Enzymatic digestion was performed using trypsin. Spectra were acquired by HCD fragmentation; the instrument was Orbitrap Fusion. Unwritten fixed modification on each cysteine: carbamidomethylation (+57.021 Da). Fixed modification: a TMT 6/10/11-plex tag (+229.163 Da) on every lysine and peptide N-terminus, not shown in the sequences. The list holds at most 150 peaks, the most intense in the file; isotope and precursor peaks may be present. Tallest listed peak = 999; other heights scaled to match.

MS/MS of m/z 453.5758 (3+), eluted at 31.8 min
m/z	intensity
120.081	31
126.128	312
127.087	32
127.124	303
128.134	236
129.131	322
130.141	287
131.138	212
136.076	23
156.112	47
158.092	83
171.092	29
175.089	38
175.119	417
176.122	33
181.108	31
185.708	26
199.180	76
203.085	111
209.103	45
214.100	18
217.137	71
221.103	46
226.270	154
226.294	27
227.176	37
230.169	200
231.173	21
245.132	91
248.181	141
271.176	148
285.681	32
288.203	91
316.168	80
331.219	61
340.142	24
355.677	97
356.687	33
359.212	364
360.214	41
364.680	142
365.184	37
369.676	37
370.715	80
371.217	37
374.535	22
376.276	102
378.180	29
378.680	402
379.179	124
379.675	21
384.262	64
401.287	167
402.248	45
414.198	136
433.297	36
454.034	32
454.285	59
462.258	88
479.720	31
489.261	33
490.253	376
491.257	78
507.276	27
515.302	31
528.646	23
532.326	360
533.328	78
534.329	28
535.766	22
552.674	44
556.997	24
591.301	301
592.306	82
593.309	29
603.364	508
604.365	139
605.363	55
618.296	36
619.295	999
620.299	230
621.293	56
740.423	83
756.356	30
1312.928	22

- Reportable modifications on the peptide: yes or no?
  Negative.

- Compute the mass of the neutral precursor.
  Applying (m/z − 1.00728) × 3 yields 1357.706 Da.

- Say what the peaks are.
  175.119 -> y(1) +R; 288.203 -> y(2) +I; 401.287 -> y(3) +L; 532.326 -> y(4) +M; 603.364 -> y(5) +A; 740.423 -> y(6) +H; 370.715 -> y(6)(2+); 359.212 -> b(1) +E; 490.253 -> b(2) +M; 619.295 -> b(3) +E; 756.356 -> b(4) +H; 378.680 -> b(4)(2+); 414.198 -> b(5)(2+) +A; 479.720 -> b(6)(2+) +M; 158.092 -> y(1)-NH3; 271.176 -> y(2)-NH3; 384.262 -> y(3)-NH3; 515.302 -> y(4)-NH3; 369.676 -> b(4)-H2O(2+); 331.219 -> a(1); 462.258 -> a(2); 591.301 -> a(3); 175.089 -> internal AM-CO; 181.108 -> internal HA-CO; 199.180 -> internal LI-CO; 203.085 -> internal AM; 209.103 -> internal HA; 217.137 -> internal ML-CO; 227.176 -> internal LI; 245.132 -> internal ML; 316.168 -> internal AML; 340.142 -> internal HAM; 230.169 -> cleaved tag; 126.128 -> reporter ion; 127.124 -> reporter ion; 128.134 -> reporter ion; 129.131 -> reporter ion; 130.141 -> reporter ion; 131.138 -> reporter ion; 176.122 -> y(1) iso1; 231.173 -> cleaved tag iso1; 360.214 -> b(1) iso1; 371.217 -> y(6)(2+) iso1; 379.179 -> b(4)(2+) iso1; 491.257 -> b(2) iso1; 533.328 -> y(4) iso1; 534.329 -> y(4) iso2; 592.306 -> a(3) iso1; 593.309 -> a(3) iso2; 604.365 -> y(5) iso1; 620.299 -> b(3) iso1

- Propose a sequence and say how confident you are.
  EMEHAMLIR
Conf.: 99%

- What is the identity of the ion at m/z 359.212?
  The annotation at m/z 359.212 is b(1), which stands for the first residue (E), charge 1+.

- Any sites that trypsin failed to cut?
  There are none.

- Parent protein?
  Serine/threonine-protein kinase TAO3 (TAOK3, Q9H2K8), residues 643 to 651.

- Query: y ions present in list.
  y1, y2, y3, y4, y5 and y6.